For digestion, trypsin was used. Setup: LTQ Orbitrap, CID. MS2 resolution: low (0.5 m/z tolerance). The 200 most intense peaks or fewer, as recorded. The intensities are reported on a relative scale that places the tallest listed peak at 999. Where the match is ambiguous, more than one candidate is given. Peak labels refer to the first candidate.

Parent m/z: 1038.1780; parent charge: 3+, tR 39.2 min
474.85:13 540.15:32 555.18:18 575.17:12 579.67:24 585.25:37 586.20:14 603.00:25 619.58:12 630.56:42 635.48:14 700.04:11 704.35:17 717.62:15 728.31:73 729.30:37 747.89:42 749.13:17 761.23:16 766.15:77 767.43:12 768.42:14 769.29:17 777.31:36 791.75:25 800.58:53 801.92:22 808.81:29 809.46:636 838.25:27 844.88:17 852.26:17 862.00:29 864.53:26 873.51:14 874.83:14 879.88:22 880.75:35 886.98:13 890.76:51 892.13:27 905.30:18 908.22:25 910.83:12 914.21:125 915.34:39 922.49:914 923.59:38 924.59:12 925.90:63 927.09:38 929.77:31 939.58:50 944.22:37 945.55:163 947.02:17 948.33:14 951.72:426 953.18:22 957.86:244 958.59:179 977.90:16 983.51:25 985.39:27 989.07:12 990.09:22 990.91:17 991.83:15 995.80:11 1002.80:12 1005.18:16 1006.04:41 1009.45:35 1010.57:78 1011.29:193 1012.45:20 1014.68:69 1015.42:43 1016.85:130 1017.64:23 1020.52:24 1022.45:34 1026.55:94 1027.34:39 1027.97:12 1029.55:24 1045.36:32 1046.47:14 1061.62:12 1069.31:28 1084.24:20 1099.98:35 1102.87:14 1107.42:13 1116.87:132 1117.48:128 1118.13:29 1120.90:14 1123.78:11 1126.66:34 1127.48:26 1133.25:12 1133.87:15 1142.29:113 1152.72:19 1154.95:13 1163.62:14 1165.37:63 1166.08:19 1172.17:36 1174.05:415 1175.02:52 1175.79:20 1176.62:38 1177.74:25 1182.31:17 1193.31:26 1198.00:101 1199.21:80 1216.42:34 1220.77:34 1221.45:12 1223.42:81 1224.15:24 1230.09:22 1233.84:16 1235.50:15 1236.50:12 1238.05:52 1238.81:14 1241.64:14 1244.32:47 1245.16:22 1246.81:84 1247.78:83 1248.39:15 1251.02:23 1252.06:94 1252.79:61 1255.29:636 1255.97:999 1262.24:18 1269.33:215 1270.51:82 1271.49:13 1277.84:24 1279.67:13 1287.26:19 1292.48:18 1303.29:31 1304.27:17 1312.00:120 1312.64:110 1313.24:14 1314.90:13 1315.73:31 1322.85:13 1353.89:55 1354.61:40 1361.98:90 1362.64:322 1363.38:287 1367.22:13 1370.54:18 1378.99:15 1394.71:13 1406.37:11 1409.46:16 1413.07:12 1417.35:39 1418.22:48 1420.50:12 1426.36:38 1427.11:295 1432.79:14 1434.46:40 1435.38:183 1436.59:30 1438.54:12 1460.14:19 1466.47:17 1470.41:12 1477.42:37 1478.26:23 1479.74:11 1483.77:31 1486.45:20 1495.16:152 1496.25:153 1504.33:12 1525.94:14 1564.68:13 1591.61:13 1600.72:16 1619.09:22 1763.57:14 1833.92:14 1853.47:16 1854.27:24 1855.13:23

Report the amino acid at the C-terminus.
Residue: lysine (K).

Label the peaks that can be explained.
y6	728.31
y13(2+)	809.46
y15(2+) +PE	922.49
y16(2+) +A	957.86
y19(2+) +M[Oxidation]GN	1116.87
y20(2+) +N	1174.05
y21(2+) +Y	1255.97
y22(2+) +L	1312.00
y23(2+) +T	1362.64
y24(2+) +Q	1427.11
y24(3+)	951.72
b24(2+)	1435.38
y21-H2O(2+)	1246.81
y24-H2O(3+)	945.55
b8-H2O	1009.45
y6 iso1	729.30

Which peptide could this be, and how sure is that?
FLQTLYNM[Oxidation]GNAPEPNM[Oxidation]TLMWNEKLPK (probable) / FLQTLYNM[Oxidation]GNAPEPNMTLM[Oxidation]WNEKLPK (outside chance)
Too few site-determining ions to place the modification firmly.